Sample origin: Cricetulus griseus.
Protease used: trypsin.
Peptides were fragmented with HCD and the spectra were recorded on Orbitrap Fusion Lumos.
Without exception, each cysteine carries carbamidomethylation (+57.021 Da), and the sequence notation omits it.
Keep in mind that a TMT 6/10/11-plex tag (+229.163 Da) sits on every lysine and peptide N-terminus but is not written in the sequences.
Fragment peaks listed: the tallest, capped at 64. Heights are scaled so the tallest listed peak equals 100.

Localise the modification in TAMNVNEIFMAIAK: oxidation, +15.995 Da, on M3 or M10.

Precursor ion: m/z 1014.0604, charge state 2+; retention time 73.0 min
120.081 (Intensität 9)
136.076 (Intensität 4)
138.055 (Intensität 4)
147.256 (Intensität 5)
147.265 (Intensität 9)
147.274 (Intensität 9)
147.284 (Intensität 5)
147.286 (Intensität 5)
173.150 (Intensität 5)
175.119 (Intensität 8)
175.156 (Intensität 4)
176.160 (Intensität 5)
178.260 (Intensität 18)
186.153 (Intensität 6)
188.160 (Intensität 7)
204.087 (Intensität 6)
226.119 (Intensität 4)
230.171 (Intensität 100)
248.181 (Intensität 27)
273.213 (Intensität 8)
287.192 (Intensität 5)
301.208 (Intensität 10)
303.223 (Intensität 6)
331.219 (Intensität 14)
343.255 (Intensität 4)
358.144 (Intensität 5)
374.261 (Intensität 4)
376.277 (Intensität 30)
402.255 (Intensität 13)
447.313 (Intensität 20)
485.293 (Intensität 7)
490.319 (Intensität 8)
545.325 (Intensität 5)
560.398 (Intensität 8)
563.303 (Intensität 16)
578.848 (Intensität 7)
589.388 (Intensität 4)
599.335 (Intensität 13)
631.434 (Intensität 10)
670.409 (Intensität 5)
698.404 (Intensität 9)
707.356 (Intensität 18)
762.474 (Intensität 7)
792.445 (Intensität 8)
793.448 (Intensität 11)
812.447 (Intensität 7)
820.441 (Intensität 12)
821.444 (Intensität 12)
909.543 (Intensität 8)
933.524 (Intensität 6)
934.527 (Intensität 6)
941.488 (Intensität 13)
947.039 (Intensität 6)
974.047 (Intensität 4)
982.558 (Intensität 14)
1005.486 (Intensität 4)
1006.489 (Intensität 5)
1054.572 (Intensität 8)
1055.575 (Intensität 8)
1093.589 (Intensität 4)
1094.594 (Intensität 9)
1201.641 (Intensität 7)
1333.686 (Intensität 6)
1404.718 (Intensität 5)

Site assignment: M3 (TAM[Oxidation]NVNEIFMAIAK). What is seen for y5+ at 762.474, y6+ at 909.543 and b7+ at 1005.486 fits M3 and does not fit M10.

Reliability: 0.99
Matched peaks:
imm. F	120.081
intact tag	230.171
a1+	303.223
b1+	331.219
a2+	374.261
y1+	376.277
b2+	402.255
y2+	447.313
b3-CH4SO+	485.293
y3+	560.398
b4-CH4SO+	599.335
y4+	631.434
b5-CH4SO+	698.404
y5+	762.474
b6-CH4SO+	812.447
y6+	909.543
b7-CH4SO+	941.488
b7+	1005.486
b7+ isotope	1006.489
b8-CH4SO+	1054.572
b8-CH4SO+ isotope	1055.575
b9-CH4SO+	1201.641
Further peaks fit a co-eluting peptide: AFDSGIIPMEFVNK (2+), giving y2+ 490.319, b3+ 563.303, y3+ 589.388, b5+ 707.356, b6+ 820.441, b7+ 933.524, y7+ 1093.589